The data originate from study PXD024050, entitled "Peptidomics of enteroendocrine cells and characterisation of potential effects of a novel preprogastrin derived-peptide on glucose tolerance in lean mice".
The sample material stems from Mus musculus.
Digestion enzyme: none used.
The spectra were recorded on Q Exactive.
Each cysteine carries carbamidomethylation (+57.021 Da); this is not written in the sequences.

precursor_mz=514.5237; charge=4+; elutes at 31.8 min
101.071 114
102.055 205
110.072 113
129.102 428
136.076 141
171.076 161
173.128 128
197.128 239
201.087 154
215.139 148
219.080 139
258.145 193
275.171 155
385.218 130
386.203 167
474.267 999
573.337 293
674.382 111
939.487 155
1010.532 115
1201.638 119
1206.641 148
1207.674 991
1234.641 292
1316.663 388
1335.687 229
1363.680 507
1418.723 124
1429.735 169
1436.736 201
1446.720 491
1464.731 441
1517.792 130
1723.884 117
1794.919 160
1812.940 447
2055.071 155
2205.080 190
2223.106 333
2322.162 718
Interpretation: ELAEGEKRLPEETVAQQK (prob. 90%)
Mods: none
Share of listed intensity explained: 48%
Bond coverage: 5 of 17
Protein match: Ladinin-1 (Lad1, P57016)
Position in protein: 163-180
Protein's organism: Mus musculus
Observed mass: 2054.066 Da
Residues whose order the peaks leave open: E1-L2, A3-E12, A15-Q16, Q17-K18
Labelled peaks:
101.071 114 imm(Q)
102.055 205 a1
110.072 113 unknown
129.102 428 y1-H2O
136.076 141 unknown
171.076 161 unknown
173.128 128 unknown
197.128 239 unknown
201.087 154 unknown
215.139 148 a2
219.080 139 unknown
258.145 193 y2-NH3
275.171 155 y2
385.218 130 y3-H2O
386.203 167 y3-NH3
474.267 999 y4
573.337 293 y5
674.382 111 y6
939.487 155 unknown
1010.532 115 unknown
1201.638 119 unknown
1206.641 148 unknown
1207.674 991 unknown
1234.641 292 b11-H2O
1316.663 388 unknown
1335.687 229 unknown
1363.680 507 b12-H2O
1418.723 124 unknown
1429.735 169 unknown
1436.736 201 unknown
1446.720 491 unknown
1464.731 441 b13-H2O
1517.792 130 unknown
1723.884 117 y15-H2O
1794.919 160 y16-H2O
1812.940 447 y16
2055.071 155 precursor
2205.080 190 unknown
2223.106 333 unknown
2322.162 718 unknown